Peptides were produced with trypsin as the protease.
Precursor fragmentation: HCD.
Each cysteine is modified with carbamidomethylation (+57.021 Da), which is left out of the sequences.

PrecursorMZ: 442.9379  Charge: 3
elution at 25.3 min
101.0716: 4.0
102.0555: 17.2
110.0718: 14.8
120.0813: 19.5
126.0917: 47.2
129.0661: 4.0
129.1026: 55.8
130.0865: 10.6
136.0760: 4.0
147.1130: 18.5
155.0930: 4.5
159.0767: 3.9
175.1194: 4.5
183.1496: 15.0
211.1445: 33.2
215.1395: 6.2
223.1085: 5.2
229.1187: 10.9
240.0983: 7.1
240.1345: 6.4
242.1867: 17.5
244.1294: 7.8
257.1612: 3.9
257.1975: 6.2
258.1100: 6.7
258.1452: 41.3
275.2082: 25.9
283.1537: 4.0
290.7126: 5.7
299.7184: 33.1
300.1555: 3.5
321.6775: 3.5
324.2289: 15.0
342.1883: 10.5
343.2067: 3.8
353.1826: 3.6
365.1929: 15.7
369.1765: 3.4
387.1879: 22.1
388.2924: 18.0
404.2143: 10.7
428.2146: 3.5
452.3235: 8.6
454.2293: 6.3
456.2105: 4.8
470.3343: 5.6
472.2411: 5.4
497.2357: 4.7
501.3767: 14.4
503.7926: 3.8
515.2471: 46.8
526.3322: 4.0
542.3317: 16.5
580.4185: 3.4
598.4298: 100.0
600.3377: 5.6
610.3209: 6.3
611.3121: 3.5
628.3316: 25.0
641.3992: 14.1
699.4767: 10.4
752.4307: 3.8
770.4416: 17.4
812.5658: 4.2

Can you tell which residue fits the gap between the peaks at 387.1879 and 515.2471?
Gap of 128.0592 observed, consistent with residue mass 128.0586 for glutamine (Q).

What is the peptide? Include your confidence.
[+42.0106]-SKEQLTPLIKK
Confidence: high

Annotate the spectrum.
  147.1130 y_1
  275.2082 y_2
  388.2924 y_3
  501.3767 y_4
  598.4298 y_5
  299.7184 y_5 2+
  699.4767 y_6
  812.5658 y_7
  258.1452 b_2
  387.1879 b_3
  515.2471 b_4
  628.3316 b_5
  365.1929 b_6 2+
  129.1026 y_1-H2O
  130.0865 y_1-NH3
  257.1975 y_2-H2O
  526.3322 y_9-H2O 2+
  240.1345 b_2-H2O
  369.1765 b_3-H2O
  497.2357 b_4-H2O
  610.3209 b_5-H2O
  102.0555 a_1
  600.3377 a_5
  183.1496 int. PL-CO
  211.1445 int. PL
  215.1395 int. LT
  240.0983 int. EQ-H2O
  242.1867 int. IK
  258.1100 int. EQ
  324.2289 int. PLI
  452.3235 int. PLIK
  472.2411 int. EQLT
  101.0716 imm Q

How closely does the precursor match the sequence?
Using the theoretical m/z of 442.9379, one obtains an error of 0.0 ppm.